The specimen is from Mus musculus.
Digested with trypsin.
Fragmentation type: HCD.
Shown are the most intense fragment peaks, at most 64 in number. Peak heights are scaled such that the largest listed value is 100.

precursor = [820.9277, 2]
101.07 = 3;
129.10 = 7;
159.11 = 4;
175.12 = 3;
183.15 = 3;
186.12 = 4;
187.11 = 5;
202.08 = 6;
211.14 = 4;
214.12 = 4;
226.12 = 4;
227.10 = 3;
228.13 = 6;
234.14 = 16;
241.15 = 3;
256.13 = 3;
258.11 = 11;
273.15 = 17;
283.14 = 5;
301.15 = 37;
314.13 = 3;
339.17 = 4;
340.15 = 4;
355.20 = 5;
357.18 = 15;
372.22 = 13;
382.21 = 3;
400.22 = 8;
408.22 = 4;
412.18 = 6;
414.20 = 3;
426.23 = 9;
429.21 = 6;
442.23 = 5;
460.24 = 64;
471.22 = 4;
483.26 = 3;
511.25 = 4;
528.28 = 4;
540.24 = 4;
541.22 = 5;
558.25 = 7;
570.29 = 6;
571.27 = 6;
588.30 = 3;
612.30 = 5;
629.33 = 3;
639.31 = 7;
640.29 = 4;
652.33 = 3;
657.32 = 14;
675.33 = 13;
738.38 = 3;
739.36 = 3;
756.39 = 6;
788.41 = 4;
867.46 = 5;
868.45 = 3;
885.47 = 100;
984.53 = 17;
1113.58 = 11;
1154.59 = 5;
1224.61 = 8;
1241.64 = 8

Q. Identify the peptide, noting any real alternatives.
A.
1) VSGGVQEVPLSQPESK [firm]

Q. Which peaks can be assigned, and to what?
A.
234.14 → y2
460.24 → y4
588.30 → y5
675.33 → y6
788.41 → y7
885.47 → y8
984.53 → y9
1113.58 → y10
1241.64 → y11
187.11 → b2
301.15 → b4
400.22 → b5
528.28 → b6
657.32 → b7
756.39 → b8
129.10 → y1-18
442.23 → y4-18
570.29 → y5-18
571.27 → y5-17
867.46 → y8-18
1224.61 → y11-17
226.12 → b3-18
283.14 → b4-18
382.21 → b5-18
511.25 → b6-17
639.31 → b7-18
640.29 → b7-17
738.38 → b8-18
739.36 → b8-17
159.11 → a2
273.15 → a4
372.22 → a5
629.33 → a7
183.15 → PL-28 internal
202.08 → SGG internal
211.14 → PL internal
214.12 → GGV internal
227.10 → PE internal
228.13 → VQ internal
258.11 → QE internal
314.13 → PES internal
339.17 → VQE-18 internal
357.18 → VQE internal
414.20 → GVQE internal
426.23 → PLSQ internal
652.33 → PLSQPE internal
101.07 → imm(Q)

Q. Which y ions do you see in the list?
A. y2, y4, y5, y6, y7, y8, y9, y10 and y11.

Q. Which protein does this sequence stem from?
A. Collagen alpha-3(VI) chain (Col6a3, E9PWQ3), residues 819 to 834.

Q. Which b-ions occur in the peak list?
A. b2, b4, b5, b6, b7 and b8.